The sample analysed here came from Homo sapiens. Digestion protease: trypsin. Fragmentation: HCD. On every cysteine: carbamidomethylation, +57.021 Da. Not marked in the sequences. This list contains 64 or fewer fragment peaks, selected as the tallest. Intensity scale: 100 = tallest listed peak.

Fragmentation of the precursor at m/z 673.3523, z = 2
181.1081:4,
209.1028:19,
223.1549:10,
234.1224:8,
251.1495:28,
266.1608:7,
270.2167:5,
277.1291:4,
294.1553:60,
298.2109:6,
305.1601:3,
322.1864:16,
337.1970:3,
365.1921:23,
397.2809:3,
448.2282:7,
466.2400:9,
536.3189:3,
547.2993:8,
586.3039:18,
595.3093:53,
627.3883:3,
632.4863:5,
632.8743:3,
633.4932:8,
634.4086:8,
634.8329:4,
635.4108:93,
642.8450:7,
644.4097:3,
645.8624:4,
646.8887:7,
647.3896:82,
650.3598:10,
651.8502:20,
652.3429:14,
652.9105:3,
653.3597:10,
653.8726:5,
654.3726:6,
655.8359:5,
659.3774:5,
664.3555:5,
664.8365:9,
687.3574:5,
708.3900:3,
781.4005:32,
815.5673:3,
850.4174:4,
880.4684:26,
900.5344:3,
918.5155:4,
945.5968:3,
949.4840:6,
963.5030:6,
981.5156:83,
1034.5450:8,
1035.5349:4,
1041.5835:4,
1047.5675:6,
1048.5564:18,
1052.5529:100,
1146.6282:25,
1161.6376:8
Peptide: [+43.0058]-LHATVMNTLFR 99%
Share of listed intensity explained: 53%; Backbone bonds with an ion: 9 of 10; Source protein: Activating signal cointegrator 1 complex subunit 1 (ASCC1, Q8N9N2); Residues: 304-314; Organism: Homo sapiens
Peak assignments: internal-HA-CO at 181.11, internal-HA at 209.10, a2 at 266.16, b2 at 294.16, y2-NH3 at 305.16, y2 at 322.19, a3 at 337.20, b3 at 365.19, b4-H2O at 448.23, b4 at 466.24, y4 at 536.32, b5-H2O at 547.30, b10 2+ at 586.30, y10 2+ at 595.31, y5 at 650.36, p-H2O 2+ at 664.36, p-NH3 2+ at 664.84, y6 at 781.40, y7 at 880.47, y8-H2O at 963.50, y8 at 981.52, y9-H2O at 1034.55, y9-NH3 at 1035.53, y9 at 1052.55